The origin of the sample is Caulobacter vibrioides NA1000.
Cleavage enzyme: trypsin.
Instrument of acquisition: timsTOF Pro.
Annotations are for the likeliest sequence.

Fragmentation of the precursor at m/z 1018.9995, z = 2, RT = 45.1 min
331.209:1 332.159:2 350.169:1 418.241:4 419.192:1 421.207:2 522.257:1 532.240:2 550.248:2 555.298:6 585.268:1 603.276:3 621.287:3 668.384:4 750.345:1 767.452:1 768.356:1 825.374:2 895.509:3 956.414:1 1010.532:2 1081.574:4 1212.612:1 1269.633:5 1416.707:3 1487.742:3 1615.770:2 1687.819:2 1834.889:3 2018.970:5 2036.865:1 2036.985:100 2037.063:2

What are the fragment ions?
331.209 y3
418.241 y4
555.298 y5
668.384 y6
767.452 y7
895.509 y8
1010.532 y9
1081.574 y10
1212.612 y11
1269.633 y12
1416.707 y13
1487.742 y14
1687.819 y16
1834.889 y17
350.169 b3
421.207 b4
550.248 b5
621.287 b6
768.356 b7
825.374 b8
956.414 b9
332.159 b3-H2O
532.240 b5-H2O
603.276 b6-H2O
750.345 b7-H2O
522.257 a5
2036.985 parent
419.192 FAEA internal

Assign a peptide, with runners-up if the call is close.
- TTFAEAFGMADQVLHSGVR (0.99)

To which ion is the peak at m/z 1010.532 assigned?
m/z 1010.532 represents y9, namely the last 9 residues (DQVLHSGVR), charge 1+.

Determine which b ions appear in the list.
b3, b4, b5, b6, b7, b8 and b9.

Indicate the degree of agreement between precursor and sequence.
A theoretical m/z of 1018.9966 puts the error at +2.9 ppm.